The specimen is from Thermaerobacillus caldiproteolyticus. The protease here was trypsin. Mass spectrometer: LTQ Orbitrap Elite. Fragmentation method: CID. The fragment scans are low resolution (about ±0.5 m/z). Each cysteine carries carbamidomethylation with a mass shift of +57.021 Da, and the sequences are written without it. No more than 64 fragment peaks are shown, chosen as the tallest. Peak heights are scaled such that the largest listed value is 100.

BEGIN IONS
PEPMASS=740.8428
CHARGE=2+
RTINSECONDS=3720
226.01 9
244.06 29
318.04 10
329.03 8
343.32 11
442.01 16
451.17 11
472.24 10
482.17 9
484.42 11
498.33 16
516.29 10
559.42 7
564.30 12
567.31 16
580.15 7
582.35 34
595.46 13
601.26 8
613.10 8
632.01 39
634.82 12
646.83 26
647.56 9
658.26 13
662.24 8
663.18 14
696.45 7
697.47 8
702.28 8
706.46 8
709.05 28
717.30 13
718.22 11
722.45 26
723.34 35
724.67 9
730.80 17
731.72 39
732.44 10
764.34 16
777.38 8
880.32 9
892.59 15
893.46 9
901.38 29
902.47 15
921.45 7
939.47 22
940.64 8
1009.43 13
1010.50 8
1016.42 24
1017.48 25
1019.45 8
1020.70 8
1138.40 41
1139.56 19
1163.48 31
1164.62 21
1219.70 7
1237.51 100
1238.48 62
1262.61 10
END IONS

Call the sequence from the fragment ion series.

The uncharged mass of the precursor at m/z 740.8428 (2+) is 1479.671 Da.

Starting from water plus a proton (19.018), the y series reads from the C-terminus:
y2 244.06: +225.04 = a gap that fits K/Q + P (order open)
y3 343.32: +99.26 = V
y4 472.24: +128.92 = E
y5 601.26: +129.02 = E
y6 764.34: +163.08 = Y
y7 901.38: +137.04 = H
y8 1016.42: +115.04 = D
y9 1163.48: +147.06 = F
y10 1262.61: +99.13 = V
From the last y ion to the whole peptide (MH+): 218.07 = a gap that fits A + F, or A + M(+15.99), or M + S (order open)

b ladder (N-terminus first), start = proton (1.007):
b? 318.04: +317.03 = a gap that fits M + W (order open)
b? 580.15: +262.11 = a gap that fits D + F, or D + M(+15.99), or M + M, or V + Y (order open)
b? 717.30: +137.15 = H
b? 880.32: +163.02 = Y
b? 1009.43: +129.11 = E
b? 1138.40: +128.97 = E
b? 1237.51: +99.11 = V
From: last b ion; to: whole peptide (MH+ - H2O); difference: 225.16 = a gap that fits K/Q + P (order open)

These singly charged ions give only part of the sequence: <gap 218.07>VFDHYEEV<gap 225.04>.

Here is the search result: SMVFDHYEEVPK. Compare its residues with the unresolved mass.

Gap 218.07 -> SM (218.073)
Gap 225.04 -> PK (225.148)
The peptide's calculated mass is 1479.670 Da.

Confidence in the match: 99%
Assignments: 244.06 [y(2)], 318.04 [b(3)], 343.32 [y(3)], 451.17 [y(7)++], 472.24 [y(4)], 580.15 [b(5)], 582.35 [y(9)++], 601.26 [y(5)], 632.01 [y(10)++], 697.47 [y(11)++], 717.30 [b(6)], 731.72 [precursor-H2O++], 764.34 [y(6)], 880.32 [b(7)], 901.38 [y(7)], 902.47 [y(7) isotope], 1009.43 [b(8)], 1010.50 [b(8) isotope], 1016.42 [y(8)], 1138.40 [b(9)], 1139.56 [b(9) isotope], 1163.48 [y(9)], 1164.62 [y(9) isotope], 1237.51 [b(10)], 1238.48 [b(10) isotope], 1262.61 [y(10)]